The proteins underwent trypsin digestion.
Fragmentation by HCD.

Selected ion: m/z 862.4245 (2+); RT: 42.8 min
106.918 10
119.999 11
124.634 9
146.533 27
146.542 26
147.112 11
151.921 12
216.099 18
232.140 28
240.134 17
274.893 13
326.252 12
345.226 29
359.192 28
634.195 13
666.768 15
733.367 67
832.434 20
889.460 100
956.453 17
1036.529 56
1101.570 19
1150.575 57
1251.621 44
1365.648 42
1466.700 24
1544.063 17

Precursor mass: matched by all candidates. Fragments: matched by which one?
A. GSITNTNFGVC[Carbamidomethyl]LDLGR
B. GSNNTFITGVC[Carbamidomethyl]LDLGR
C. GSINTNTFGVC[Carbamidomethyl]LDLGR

Which one? A, GSITNTNFGVC[Carbamidomethyl]LDLGR. b and y ions with a match: 11 for A, 5 for B and 8 for C.

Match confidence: 0.99
What each peak is: TN internal at 216.099, y2 at 232.140, b3-H2O at 240.134, y3 at 345.226, b4 at 359.192, y6 at 733.367, y7 at 832.434, y8 at 889.460, y9 at 1036.529, y10 at 1150.575, y11 at 1251.621, y12 at 1365.648, y13 at 1466.700